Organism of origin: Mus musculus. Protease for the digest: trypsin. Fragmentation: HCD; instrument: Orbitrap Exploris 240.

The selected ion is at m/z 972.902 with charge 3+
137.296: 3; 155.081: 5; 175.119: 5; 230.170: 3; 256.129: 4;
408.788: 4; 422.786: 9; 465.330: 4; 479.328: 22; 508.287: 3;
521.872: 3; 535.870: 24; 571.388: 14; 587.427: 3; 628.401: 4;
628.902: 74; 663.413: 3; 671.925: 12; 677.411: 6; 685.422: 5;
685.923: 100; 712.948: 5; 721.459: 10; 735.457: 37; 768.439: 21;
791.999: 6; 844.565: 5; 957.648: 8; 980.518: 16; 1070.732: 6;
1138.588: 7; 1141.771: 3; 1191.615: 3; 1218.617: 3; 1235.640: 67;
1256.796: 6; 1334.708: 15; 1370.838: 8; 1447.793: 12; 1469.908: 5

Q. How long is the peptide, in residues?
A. It has 23 residues.

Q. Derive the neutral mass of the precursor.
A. The m/z less the proton mass (1.00728), all multiplied by 3, is 2915.684 Da.

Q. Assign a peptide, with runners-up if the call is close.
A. (tmt)-K(tmt)GTVLLADNVIVPGTPDFLAYVR
How sure: 0.99

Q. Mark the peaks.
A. 685.92 -> b(9)++; 628.90 -> b(8)++; 1235.64 -> y(11); 735.46 -> b(10)++; 535.87 -> b(6)++; 479.33 -> b(5)++; 768.44 -> y(6); 980.52 -> y(8); 1334.71 -> y(12); 571.39 -> b(7)++; 1447.79 -> y(13); 422.79 -> b(4)++; 1370.84 -> b(9); 957.65 -> b(5); 1138.59 -> y(10); 677.41 -> b(9)-NH3++; 792.00 -> b(11)++; 1070.73 -> b(6); 1256.80 -> b(8); 844.57 -> b(4); 175.12 -> y(1); 1469.91 -> b(10); 155.08 -> int. PG; 256.13 -> int. PGT; 1141.77 -> b(7); 1218.62 -> y(11)-NH3; 587.43 -> b(1); 230.17 -> cleaved tag; 508.29 -> y(4)

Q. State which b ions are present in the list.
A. b1, b4, b5, b6, b7, b8, b9, b10 and b11.

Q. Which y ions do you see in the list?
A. y1, y4, y6, y8, y10, y11, y12 and y13.

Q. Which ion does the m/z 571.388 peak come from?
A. The peak at m/z 571.388 is assigned to b(7)++, which represents the first 7 residues (KGTVLLA), charge 2+.

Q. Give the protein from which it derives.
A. Catechol O-methyltransferase (Comt, O88587), residues 205 to 227.